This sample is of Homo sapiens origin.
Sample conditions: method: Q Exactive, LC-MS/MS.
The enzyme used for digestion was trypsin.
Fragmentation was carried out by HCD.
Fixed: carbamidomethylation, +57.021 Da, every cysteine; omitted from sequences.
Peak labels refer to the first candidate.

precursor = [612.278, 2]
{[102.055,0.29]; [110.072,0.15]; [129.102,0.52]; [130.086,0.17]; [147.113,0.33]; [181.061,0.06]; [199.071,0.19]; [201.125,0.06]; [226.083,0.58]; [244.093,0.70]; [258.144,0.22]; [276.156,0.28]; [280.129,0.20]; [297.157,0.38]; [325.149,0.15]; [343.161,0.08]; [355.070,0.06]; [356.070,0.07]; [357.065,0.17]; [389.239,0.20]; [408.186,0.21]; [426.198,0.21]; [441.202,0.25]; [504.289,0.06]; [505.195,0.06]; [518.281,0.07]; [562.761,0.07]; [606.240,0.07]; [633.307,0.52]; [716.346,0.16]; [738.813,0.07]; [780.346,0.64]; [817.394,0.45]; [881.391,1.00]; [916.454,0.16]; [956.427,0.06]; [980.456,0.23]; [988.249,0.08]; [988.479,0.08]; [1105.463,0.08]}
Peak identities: 881.391 -> y7 | 244.093 -> b2 | 780.346 -> y6 | 226.083 -> b2-H2O | 633.307 -> y5 | 129.102 -> y1-H2O | 817.394 -> y7-CH4SO | 147.113 -> y1 | 102.055 -> a1 | 276.156 -> y2 | 441.202 -> y7^2 | 980.456 -> y8 | 258.144 -> y2-H2O | 426.198 -> b4-H2O | 389.239 -> y3 | 130.086 -> y1-NH3 | 716.346 -> y6-CH4SO | 325.149 -> b3-H2O | 343.161 -> b3 | 518.281 -> y4 | 201.125 -> internal VT | 505.195 -> internal M(ox)DEI
Peptide: ENVTM(ox)DEIEK (0.99)
Share of listed intensity explained: 76%
Protein match: ATP-dependent translocase ABCB1 (ABCB1, P08183)
Protein positions: 493-502
Organism: Homo sapiens
Order not shown by the fragments: E1-N2